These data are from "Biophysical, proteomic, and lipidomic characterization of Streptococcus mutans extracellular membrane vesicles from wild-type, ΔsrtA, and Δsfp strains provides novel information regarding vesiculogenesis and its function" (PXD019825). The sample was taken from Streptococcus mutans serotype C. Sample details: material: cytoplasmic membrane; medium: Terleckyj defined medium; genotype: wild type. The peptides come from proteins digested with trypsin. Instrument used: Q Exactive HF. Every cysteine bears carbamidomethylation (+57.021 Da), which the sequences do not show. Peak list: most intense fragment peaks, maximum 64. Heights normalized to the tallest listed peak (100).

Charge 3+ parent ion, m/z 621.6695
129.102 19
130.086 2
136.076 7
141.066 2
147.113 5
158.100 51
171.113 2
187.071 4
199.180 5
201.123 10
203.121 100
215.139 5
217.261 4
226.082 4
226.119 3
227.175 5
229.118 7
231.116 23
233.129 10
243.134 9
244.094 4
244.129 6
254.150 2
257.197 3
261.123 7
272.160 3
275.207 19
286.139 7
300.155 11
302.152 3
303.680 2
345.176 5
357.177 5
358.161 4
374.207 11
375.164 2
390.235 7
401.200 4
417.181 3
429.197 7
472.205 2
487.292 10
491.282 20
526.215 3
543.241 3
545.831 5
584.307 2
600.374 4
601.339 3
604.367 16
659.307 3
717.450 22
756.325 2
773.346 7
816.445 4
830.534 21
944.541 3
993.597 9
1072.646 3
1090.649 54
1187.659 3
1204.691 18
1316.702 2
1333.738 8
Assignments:
  147.113 y1+ +K
  275.207 y2+ +K
  390.235 y3+ +D
  491.282 y4+ +T
  604.367 y5+ +I
  717.450 y6+ +L
  830.534 y7+ +L
  993.597 y8+ +Y
  1090.649 y9+ +P
  545.831 y9++
  1204.691 y10+ +N
  1333.738 y11+ +E
  231.116 b2+ +MV
  302.152 b3+ +A
  417.181 b4+ +D
  659.307 b6+ +LE
  773.346 b7+ +N
  129.102 y1-H2O+
  130.086 y1-NH3+
  257.197 y2-H2O+
  1072.646 y9-H2O+
  1187.659 y10-NH3+
  1316.702 y11-NH3+
  756.325 b7-NH3+
  203.121 a2+
  171.113 internal VA
  187.071 internal AD
  199.180 internal LL-CO
  201.123 internal DL-CO
  215.139 internal IT
  226.082 internal EN-H2O
  227.175 internal LL
  229.118 internal DL
  233.129 internal PY-CO
  243.134 internal LE
  244.094 internal EN
  244.129 internal DK
  261.123 internal PY
  286.139 internal VAD
  300.155 internal ADL
  345.176 internal TDK
  357.177 internal LEN
  358.161 internal DLE
  374.207 internal PYL
  375.164 internal NPY
  429.197 internal ADLE
  472.205 internal DLEN
  487.292 internal PYLL
  600.374 internal PYLLI
  136.076 Imm-Y
Putative peptide: MVADLENPYLLITDKK
Chance of being right: 0.99
Modifications: none
Elemental formula: C84H139N19O26S
Calculated mass: 1861.9859 Da
Explained intensity: 86%
Protein's organism: Streptococcus mutans
Measured neutral mass: 1861.987 Da
Order taken from the database: M1-V2